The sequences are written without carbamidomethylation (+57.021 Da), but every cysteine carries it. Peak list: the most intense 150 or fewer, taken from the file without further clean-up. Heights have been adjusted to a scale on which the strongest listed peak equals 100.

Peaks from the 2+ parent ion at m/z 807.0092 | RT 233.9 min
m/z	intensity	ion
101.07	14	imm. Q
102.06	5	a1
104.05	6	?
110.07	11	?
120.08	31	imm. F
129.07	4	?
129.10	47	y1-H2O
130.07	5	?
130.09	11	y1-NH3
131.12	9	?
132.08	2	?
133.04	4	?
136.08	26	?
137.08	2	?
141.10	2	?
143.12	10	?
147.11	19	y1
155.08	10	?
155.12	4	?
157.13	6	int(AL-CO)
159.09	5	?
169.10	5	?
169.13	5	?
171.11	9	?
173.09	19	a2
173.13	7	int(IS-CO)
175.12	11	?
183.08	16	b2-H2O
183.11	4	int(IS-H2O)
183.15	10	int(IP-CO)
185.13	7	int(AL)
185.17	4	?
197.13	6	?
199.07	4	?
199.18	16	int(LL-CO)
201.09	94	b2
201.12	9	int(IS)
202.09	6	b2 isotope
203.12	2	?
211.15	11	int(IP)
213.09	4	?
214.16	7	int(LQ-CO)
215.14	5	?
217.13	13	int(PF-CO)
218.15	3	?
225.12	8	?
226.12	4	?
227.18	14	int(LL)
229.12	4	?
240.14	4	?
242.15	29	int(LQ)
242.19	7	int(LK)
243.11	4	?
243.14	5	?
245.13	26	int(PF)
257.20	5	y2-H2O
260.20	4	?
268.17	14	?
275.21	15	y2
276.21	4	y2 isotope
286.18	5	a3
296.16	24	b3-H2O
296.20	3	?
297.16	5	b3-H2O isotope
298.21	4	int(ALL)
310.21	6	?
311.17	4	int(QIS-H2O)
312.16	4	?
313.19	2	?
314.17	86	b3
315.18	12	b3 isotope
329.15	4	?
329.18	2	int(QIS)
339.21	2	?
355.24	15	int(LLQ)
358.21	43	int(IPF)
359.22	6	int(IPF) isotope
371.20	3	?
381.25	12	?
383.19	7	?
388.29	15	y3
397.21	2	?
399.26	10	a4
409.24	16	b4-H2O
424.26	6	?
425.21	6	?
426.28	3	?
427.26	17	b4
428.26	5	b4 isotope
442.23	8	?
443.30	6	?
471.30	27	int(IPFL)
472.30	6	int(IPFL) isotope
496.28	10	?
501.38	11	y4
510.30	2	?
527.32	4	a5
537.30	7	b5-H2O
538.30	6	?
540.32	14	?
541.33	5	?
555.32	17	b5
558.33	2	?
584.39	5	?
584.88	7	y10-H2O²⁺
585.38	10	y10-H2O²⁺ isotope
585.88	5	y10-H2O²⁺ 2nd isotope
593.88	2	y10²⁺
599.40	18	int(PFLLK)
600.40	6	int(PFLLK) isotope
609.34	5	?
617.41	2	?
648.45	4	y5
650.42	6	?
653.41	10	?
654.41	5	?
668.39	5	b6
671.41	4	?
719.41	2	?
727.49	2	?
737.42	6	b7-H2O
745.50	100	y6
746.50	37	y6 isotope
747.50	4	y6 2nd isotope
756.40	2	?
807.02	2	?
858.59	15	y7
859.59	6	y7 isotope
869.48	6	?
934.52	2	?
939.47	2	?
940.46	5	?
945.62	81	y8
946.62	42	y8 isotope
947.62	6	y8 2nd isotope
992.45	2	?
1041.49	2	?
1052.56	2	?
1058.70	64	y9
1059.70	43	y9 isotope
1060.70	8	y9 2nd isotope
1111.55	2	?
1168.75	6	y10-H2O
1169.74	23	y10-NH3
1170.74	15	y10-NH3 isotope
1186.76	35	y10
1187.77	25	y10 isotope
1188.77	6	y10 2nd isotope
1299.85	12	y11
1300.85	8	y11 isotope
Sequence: EALLQISIPFLLKK - 99%
Calculated mass: 1611.9964 Da
Explained intensity: 78%
Species: Homo sapiens
Neutral mass: 1612.004 Da

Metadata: Species sampled: Homo sapiens. Conditions of this sample: material: cell line; strain: IOSE397. enzyme=trypsin. Fragmentation was done with HCD.